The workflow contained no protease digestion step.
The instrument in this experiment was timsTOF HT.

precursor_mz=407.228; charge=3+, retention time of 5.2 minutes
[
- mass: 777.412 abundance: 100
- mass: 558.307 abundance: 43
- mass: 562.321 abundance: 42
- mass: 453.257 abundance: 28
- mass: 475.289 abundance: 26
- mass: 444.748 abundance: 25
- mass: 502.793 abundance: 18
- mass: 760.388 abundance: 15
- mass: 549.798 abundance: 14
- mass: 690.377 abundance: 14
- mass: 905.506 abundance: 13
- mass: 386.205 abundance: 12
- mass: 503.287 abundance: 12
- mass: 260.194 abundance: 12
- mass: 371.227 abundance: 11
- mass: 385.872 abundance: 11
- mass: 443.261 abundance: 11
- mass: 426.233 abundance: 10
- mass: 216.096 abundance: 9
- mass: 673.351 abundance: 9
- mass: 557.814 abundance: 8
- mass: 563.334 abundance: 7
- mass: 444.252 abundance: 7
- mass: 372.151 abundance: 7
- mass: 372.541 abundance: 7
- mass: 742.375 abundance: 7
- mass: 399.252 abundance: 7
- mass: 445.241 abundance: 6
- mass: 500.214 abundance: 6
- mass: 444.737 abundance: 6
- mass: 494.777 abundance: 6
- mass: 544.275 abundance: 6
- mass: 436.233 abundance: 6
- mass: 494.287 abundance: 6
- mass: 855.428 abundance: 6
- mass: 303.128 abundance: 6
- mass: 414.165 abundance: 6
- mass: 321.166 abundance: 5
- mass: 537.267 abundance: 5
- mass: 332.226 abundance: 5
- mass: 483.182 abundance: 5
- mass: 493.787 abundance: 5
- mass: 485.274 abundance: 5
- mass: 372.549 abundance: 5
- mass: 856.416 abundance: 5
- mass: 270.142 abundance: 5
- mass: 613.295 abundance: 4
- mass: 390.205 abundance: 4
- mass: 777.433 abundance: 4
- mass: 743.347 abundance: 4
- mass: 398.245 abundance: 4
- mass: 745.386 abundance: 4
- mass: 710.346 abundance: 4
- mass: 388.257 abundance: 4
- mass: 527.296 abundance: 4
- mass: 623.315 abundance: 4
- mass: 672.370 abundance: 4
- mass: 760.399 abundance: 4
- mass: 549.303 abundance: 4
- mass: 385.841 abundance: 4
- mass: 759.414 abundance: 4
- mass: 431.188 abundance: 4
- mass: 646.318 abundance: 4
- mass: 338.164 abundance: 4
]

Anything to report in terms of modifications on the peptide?
Negative.

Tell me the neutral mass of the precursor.
The calculation (m/z − 1.00728) × 3 returns 1218.662 Da.

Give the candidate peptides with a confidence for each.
{"SQVKSQSSQLK": 0.99}

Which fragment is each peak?
216.096 -> b2, 260.194 -> y2, 303.128 -> internal-SQS, 321.166 -> b6-NH3++, 371.227 -> y3-NH3, 388.257 -> y3, 426.233 -> b4-NH3, 431.188 -> internal-QSSQ, 443.261 -> b4, 444.252 -> y8-H2O++, 444.748 -> y8-NH3++, 453.257 -> y8++, 475.289 -> y4, 493.787 -> y9-H2O++, 494.287 -> y9-H2O++ isotope, 502.793 -> y9++, 557.814 -> y10-H2O++, 558.307 -> y10-NH3++, 562.321 -> y5, 672.370 -> y6-H2O, 673.351 -> y6-NH3, 690.377 -> y6, 745.386 -> b7, 760.388 -> y7-NH3, 777.412 -> y7, 905.506 -> y8

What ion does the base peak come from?
The ion y7 accounts for m/z 777.412: the last 7 residues (SQSSQLK), charge 1+.

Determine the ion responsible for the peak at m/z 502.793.
At m/z 502.793: y9++, corresponding to the last 9 residues (VKSQSSQLK), charge 2+.